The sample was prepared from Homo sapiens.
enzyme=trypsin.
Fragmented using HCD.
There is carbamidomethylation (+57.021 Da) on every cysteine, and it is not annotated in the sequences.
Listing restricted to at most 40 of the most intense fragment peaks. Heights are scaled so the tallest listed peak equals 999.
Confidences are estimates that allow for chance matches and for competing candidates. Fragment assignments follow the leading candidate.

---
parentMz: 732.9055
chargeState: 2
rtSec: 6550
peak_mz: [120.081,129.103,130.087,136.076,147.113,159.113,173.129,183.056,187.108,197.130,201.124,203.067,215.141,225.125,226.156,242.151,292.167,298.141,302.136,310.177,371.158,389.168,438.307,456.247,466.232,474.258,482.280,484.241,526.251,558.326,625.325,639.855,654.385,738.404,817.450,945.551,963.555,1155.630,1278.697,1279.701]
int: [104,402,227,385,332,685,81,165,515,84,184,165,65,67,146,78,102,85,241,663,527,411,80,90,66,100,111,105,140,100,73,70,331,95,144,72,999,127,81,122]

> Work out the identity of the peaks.
147.11 y1, 310.18 y2, 526.25 y4, 625.33 y5, 738.40 y6, 963.56 y8, 482.28 y8^2, 1278.70 y11, 639.86 y11^2, 187.11 b2, 302.14 b3, 389.17 b4, 1155.63 b11, 129.10 y1-H2O, 130.09 y1-NH3, 292.17 y2-H2O, 945.55 y8-H2O, 371.16 b4-H2O, 484.24 b5-H2O, 159.11 a2, 173.13 int. SI-CO, 201.12 int. SI, 203.07 int. DS, 226.16 int. PK, 438.31 int. PKLV, 654.39 int. PKLVTD, 136.08 immonium Y, 1279.70 y11 13C

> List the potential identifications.
SVDSIPKLVTDYK (firm, 99%)